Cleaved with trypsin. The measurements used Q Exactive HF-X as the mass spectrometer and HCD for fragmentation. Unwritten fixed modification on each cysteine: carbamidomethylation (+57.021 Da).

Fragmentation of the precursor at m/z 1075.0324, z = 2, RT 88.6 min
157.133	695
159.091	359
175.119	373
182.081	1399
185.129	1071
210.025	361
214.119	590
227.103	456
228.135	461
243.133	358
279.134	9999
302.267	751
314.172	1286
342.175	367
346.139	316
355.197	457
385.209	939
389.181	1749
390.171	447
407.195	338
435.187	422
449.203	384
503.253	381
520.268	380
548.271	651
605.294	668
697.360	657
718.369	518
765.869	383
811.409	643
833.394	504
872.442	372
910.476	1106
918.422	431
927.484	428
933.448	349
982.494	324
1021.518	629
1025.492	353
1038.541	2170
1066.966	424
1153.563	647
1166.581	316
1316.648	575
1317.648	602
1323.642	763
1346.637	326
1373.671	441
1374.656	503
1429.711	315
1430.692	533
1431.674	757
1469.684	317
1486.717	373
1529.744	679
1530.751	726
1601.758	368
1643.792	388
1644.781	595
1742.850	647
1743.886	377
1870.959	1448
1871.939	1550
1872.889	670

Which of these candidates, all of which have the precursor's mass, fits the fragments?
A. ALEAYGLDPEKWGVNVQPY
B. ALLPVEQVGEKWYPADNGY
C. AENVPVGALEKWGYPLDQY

Option A. Matched b and y ions by option: 18 for A, 2 for B and 1 for C.

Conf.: 99%
Assigned peaks:
157.133 a2+
159.091 imm. W
182.081 y1+
185.129 b2+
214.119 int. VN
227.103 int. PE
228.135 int. VQ
243.133 int. LE
279.134 y2+
314.172 b3+
342.175 int. NVQ
355.197 int. PEK
385.209 b4+
389.181 y3-H2O+
390.171 y3-NH3+
407.195 y3+
449.203 int. YGLD
548.271 b5+
605.294 b6+
718.369 b7+
833.394 b8+
1316.648 y11+
1317.648 y11+ 13C
1373.671 b12+
1430.692 b13+
1431.674 y12+
1529.744 b14+
1530.751 b14+ 13C
1643.792 b15+
1644.781 b15+ 13C
1742.850 b16+
1870.959 b17+